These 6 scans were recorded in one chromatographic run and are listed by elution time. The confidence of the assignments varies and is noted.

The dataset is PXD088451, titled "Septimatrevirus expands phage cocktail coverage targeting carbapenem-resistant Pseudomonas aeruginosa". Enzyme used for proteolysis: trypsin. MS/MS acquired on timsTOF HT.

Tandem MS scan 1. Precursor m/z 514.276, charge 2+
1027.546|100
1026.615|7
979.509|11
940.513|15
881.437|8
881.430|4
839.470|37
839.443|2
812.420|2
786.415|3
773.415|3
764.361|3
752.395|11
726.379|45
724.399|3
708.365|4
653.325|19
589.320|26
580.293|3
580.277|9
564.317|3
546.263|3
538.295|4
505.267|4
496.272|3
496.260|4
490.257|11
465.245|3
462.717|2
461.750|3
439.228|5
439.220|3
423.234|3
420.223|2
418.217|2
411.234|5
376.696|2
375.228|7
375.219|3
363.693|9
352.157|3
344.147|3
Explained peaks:
344.147 → int(DVE)
363.693 → y6^2
375.228 → y3
376.696 → b7^2
411.234 → y7-H2O^2
439.228 → b4
461.750 → y8-H2O^2
465.245 → int(IHVD)
490.257 → y4
505.267 → p-H2O^2
538.295 → b5
589.320 → y5
653.325 → b6
708.365 → y6-H2O
724.399 → a7
726.379 → y6
752.395 → b7
839.470 → y7
881.437 → b8
940.513 → y8
1027.546 → p
Putative peptide: STIHVDVEK - confident
PTMs: none | Formula: C44H74N12O16 | Intensity explained: 81% | Bond coverage: 8 of 8 | Protein match: Uncharacterized protein (A0A6M4B9T0)

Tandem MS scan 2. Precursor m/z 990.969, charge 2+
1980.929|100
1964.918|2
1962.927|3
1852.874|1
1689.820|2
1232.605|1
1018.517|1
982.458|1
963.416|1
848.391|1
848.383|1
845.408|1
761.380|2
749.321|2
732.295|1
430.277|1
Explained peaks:
430.277 → y4
732.295 → b9-NH3
749.321 → b9
761.380 → y7
845.408 → y18^2
848.391 → b10
963.416 → b11
982.458 → p-NH3^2
1018.517 → y10
1232.605 → y12
1689.820 → y18
1852.874 → y19
1980.929 → p
Putative peptide: AGYGANSGAVDGSLSDEAALR - fairly confident
PTMs: none | Formula: C81H129N25O33 | Intensity explained: 95% | Bond coverage: 7 of 20

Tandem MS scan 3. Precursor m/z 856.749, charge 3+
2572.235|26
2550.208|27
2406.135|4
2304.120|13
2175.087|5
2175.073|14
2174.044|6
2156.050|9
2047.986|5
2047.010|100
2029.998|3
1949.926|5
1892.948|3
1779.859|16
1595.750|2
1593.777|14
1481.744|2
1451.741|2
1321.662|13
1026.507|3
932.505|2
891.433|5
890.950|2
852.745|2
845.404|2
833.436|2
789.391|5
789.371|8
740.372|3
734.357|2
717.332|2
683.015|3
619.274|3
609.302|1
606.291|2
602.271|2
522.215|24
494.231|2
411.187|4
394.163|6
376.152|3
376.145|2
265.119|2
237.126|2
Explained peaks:
237.126 → a2
265.119 → b2
376.152 → b3-H2O
394.163 → b3
522.215 → b4
619.274 → b5
717.332 → y5-NH3
734.357 → y5
740.372 → y12^2
789.371 → b7
833.436 → y6
932.505 → y7
1321.662 → y10
1593.777 → y13
1779.859 → y14
1892.948 → y15
2029.998 → y17-NH3
2047.010 → y17
2175.073 → y18
2304.120 → y19
Putative peptide: YTEQPGIWNGTPYEVVQDK[Carbamidomethyl]MR - tentative; alternatively YTEQPGIWNGTPYEVVQDKM[Carbamidomethyl]R - doubtful; alternatively YTEQPGIWNGTPYEVVQD[Carbamidomethyl]KMR - doubtful

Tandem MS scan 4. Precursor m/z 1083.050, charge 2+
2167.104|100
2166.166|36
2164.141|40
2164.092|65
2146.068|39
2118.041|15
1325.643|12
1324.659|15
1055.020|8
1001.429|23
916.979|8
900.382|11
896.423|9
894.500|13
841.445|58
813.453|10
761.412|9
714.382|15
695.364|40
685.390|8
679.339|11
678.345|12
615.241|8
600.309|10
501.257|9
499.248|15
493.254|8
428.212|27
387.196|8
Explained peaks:
428.212 → b4
499.248 → b5
600.309 → b6
615.241 → y5
695.364 → b7-H2O
813.453 → a8
841.445 → b8
900.382 → y7
916.979 → y16-H2O^2
1001.429 → y8
1324.659 → y11
Putative peptide: AENIATIQPLITWVDTEHN - fairly confident
PTMs: none | Formula: C96H149N25O32 | Intensity explained: 35% | Bond coverage: 7 of 18 | Protein match: Baseplate (A0A6M4B767)

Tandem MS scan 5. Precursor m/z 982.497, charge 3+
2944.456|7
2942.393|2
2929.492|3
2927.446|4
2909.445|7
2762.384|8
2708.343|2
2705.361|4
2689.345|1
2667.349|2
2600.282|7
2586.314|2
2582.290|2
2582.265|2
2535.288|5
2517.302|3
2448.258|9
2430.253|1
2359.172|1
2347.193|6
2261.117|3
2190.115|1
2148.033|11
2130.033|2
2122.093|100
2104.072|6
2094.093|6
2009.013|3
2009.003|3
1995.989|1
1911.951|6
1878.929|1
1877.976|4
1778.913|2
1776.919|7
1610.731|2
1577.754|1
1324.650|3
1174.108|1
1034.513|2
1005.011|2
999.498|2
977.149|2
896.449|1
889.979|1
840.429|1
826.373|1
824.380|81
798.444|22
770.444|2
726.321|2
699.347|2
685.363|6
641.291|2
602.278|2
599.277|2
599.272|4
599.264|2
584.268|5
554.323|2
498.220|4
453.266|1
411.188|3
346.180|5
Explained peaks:
346.180 → b3
411.188 → y4
498.220 → y5
599.264 → y6
602.278 → int(PQTSST)
685.363 → b6
770.444 → a7
798.444 → b7
824.380 → y8
1005.011 → b19^2
1034.513 → y10
1174.108 → b22^2
1577.754 → y15
1778.913 → b17-H2O
1911.951 → b18
2009.003 → b19
2094.093 → a20
2104.072 → b20-H2O
2122.093 → b20
2130.033 → y21-H2O
2148.033 → y21
2261.117 → y22
2347.193 → b22
2430.253 → b23-H2O
2448.258 → b23
2517.302 → b24-H2O
2535.288 → b24
2582.265 → y25-H2O
2600.282 → y25
2705.361 → b26-H2O
2762.384 → b27-H2O
Putative peptide: MITPELIPSPFAAQGDKDPIPQTSSTGF - fairly confident
PTMs: none | Formula: C132H205N31O43S | Intensity explained: 79% | Bond coverage: 10 of 27 | Protein match: Tail fiber protein (A0AB39AI84)

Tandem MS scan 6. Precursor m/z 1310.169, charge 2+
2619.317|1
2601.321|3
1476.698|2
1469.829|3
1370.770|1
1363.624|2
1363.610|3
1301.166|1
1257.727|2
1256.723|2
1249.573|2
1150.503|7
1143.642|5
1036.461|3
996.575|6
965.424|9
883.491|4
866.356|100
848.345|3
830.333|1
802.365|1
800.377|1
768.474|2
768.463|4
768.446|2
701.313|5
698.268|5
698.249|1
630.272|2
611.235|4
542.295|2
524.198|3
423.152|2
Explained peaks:
423.152 → y4
524.198 → y5
542.295 → b6
611.235 → y6
698.268 → y7
768.463 → b8
848.345 → y9-H2O
866.356 → y9
883.491 → b9
965.424 → y10
996.575 → b10
1036.461 → y11
1143.642 → b11
1150.503 → y12
1249.573 → y13
1256.723 → b12
1257.727 → b12 13C
1301.166 → p-H2O^2
1363.610 → y14
1370.770 → b13
1469.829 → b14
1476.698 → y15
2619.317 → p
Putative peptide: SAIAQALLDLFLNVNAVPASSTGEAM[Oxidation] - confident
PTMs: oxidation on M26 | Formula: C114H187N29O39S | Intensity explained: 90% | Bond coverage: 15 of 25 | Protein match: Uncharacterized protein (A0A6M4B9K2)